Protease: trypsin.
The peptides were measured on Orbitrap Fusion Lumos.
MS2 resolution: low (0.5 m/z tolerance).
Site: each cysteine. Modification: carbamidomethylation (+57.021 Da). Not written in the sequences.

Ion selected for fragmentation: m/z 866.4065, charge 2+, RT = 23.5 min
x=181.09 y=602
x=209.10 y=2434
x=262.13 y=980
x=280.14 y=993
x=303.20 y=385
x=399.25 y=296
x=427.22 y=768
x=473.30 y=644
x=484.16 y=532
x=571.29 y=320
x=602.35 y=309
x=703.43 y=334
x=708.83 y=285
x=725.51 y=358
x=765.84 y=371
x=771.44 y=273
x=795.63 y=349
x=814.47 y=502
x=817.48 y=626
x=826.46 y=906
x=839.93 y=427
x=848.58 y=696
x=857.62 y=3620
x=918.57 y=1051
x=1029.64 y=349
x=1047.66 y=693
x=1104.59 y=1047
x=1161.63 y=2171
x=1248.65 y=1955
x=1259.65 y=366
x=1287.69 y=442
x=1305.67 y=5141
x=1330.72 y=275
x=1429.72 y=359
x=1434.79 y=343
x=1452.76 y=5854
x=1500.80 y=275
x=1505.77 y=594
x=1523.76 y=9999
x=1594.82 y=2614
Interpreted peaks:
mz,ion
181.09,a2
209.10,b2
262.13,b3-H2O
280.14,b3
303.20,y3
399.25,a4
427.22,b4
473.30,y5
484.16,b5
571.29,b6
602.35,y6
703.43,y7
814.47,b9
817.48,y8
857.62,precursor-H2O²⁺
918.57,y9
1047.66,y10
1104.59,y11
1161.63,y12
1248.65,y13
1259.65,b13
1287.69,y14-H2O
1305.67,y14
1330.72,b14
1429.72,b15
1434.79,y15-H2O
1452.76,y15
1500.80,b16
1505.77,y16-H2O
1523.76,y16
1594.82,y17
Interpretation: HAAFGSGGETNTEAVAGR (prob. 99%)
Formula: C71H110N24O27
Measured neutral mass: 1730.798 Da
Residues the ladder does not order: G17-R18